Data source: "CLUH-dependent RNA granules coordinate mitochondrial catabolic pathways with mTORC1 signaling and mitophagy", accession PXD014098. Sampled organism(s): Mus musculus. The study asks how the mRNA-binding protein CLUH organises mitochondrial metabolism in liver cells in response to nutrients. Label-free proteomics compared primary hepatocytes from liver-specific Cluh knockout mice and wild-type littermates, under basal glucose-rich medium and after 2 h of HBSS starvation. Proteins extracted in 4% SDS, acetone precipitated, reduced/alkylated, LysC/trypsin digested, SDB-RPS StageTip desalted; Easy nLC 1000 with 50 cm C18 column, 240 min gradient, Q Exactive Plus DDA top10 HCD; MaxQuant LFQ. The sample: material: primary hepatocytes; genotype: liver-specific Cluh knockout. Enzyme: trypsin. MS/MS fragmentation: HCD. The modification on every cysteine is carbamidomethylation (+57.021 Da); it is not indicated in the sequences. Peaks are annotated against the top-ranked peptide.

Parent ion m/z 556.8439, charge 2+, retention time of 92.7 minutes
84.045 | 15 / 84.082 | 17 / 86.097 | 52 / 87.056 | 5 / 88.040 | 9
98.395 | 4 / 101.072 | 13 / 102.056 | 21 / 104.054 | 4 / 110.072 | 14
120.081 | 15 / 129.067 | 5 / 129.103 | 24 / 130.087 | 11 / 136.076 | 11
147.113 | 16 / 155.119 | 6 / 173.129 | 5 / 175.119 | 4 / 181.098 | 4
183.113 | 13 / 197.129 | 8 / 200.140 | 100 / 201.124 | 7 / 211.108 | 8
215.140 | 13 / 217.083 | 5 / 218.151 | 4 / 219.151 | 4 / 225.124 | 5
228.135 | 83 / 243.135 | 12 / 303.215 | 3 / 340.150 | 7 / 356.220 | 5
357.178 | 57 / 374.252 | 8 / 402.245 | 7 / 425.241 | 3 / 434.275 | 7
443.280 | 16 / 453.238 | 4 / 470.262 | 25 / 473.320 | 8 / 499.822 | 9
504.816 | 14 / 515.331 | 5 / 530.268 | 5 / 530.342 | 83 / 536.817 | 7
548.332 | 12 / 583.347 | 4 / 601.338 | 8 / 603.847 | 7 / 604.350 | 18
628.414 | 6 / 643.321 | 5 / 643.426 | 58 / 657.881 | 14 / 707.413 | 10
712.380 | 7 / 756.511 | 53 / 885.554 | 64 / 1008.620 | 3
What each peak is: 147.113 is y1+ | 303.215 is y2+ | 374.252 is y3+ | 473.320 is y4+ | 530.342 is y5+ | 643.426 is y6+ | 756.511 is y7+ | 885.554 is y8+ | 443.280 is y8++ | 499.822 is y9++ | 228.135 is b2+ | 357.178 is b3+ | 470.262 is b4+ | 583.347 is b5+ | 129.103 is y1-H2O+ | 130.087 is y1-NH3+ | 434.275 is y8-H2O++ | 211.108 is b2-NH3+ | 340.150 is b3-NH3+ | 453.238 is b4-NH3+ | 87.056 is a1+ | 200.140 is a2+ | 548.332 is precursor-NH3++ | 215.140 is internal LE-CO | 225.124 is internal LE-H2O | 243.135 is internal LE | 356.220 is internal LEL | 84.045 is imm. E-H2O | 84.082 is imm. K-NH3 | 86.097 is imm. L/I | 102.056 is imm. E
Proposed sequence: NLELLGVARK 0.99
Mods: none
Precursor error: +1.7 ppm
Share of listed intensity explained: 76%
Bond coverage: 9 of 9
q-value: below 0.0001
Taxon: Mus musculus
Order not fixed by the main ion series: none